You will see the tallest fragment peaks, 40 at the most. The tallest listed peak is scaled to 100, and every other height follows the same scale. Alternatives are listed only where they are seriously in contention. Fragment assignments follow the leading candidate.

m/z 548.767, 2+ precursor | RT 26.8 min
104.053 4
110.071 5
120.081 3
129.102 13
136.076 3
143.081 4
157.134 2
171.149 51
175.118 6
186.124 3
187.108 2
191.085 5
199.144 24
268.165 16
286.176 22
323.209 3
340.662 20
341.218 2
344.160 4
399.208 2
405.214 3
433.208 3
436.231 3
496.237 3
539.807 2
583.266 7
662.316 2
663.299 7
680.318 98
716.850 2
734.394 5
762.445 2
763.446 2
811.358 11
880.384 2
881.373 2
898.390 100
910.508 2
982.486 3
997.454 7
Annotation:
175.12: y1 +R
496.24: y3 +FC(+71.04)
583.27: y4 +S
680.32: y5 +P
340.66: y5²⁺
811.36: y6 +M
898.39: y7 +S
997.45: y8 +V
199.14: b2 +VV
286.18: b3 +S
880.38: y7-H2O
268.17: b3-H2O
399.21: b4-H2O
171.15: a2
187.11: int(VS)
104.05: immonium M
120.08: immonium F
Top hit: VVSMPSFC(+71.04)R - 75%
Observed mass: 1095.519 Da

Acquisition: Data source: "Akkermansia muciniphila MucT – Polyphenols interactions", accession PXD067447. Sample: Akkermansia muciniphila ATCC BAA-835. Protease: trypsin. Which instrument and fragmentation? Orbitrap Exploris 480 and HCD.